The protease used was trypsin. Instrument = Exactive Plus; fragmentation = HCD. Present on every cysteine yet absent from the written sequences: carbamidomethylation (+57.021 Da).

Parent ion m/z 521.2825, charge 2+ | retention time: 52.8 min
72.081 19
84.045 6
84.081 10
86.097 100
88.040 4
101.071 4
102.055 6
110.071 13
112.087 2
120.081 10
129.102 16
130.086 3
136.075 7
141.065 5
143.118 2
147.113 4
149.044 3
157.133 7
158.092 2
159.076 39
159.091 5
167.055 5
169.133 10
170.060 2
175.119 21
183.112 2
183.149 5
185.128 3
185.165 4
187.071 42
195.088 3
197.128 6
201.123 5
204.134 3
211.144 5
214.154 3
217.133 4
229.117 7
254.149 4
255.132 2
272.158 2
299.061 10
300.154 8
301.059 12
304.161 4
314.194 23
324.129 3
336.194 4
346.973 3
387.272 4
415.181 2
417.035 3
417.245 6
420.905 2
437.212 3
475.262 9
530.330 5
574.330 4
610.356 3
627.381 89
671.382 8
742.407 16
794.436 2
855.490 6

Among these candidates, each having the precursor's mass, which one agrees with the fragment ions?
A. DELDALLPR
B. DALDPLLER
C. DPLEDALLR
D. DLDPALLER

Answer B: DALDPLLER. Matched ions (b and y): 1 for A, 11 for B, 1 for C and 5 for D.

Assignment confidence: very strong, 99%
Fragment annotation: 86.097 (immonium L/I); 627.381 (y5); 187.071 (b2); 159.076 (a2); 314.194 (y5 2+); 175.119 (y1); 742.407 (y6); 300.154 (b3); 229.117 (internal-LD); 157.133 (internal-AL-CO); 417.245 (y3); 84.045 (immonium E-H2O); 102.055 (immonium E); 855.490 (y7); 183.149 (internal-PL-CO); 201.123 (internal-LD-CO); 530.330 (y4); 211.144 (internal-PL); 88.040 (a1); 304.161 (y2); 610.356 (y5-NH3); 185.128 (internal-AL); 158.092 (y1-NH3); 272.158 (a3); 415.181 (b4); 112.087 (immonium R-NH3)